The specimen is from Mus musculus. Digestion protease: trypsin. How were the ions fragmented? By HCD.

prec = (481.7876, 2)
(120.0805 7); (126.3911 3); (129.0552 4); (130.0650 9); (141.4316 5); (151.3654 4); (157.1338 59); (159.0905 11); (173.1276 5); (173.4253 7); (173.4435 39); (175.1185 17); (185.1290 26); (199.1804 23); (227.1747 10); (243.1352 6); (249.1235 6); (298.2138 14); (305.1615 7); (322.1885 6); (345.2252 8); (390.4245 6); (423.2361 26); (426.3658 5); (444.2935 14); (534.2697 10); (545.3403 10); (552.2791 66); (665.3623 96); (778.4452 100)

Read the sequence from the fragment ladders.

A neutral mass of 961.561 Da follows from the precursor at m/z 481.7876 with charge 2+.

The y series is read from the C-terminus and starts from water plus a proton (19.018):
y1 175.1185: +156.1007 = R
y2 322.1885: +147.0700 = F
y3 423.2361: +101.0476 = T
y4 552.2791: +129.0430 = E
y5 665.3623: +113.0832 = L/I
y6 778.4452: +113.0829 = L/I
The whole peptide (MH+) lies 184.12 above the last y ion, matching possibly A + L/I (order not shown)

b series (read from the N-terminus; start 1.007, a proton):
b2 185.1290: +184.1217 = possibly A + L/I (order not shown)
b3 298.2138: +113.0848 = L/I

The steps fix {184.1217}LLETFR, where a mass stands for residues that they leave open. L stands for leucine or isoleucine, which have the same mass.

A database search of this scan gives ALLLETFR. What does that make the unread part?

The gap of 184.1217 is AL, calculated 184.121.
Total: 961.560 Da calculated, 961.561 Da from the precursor.

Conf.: near certain
Ions assigned:
120.0805  imm F
157.1338  a2+
175.1185  y1+
185.1290  b2+
199.1804  int. LL-CO
227.1747  int. LL
243.1352  int. LE
249.1235  int. TF
298.2138  b3+
305.1615  y2-NH3+
322.1885  y2+
423.2361  y3+
534.2697  y4-H2O+
552.2791  y4+
665.3623  y5+
778.4452  y6+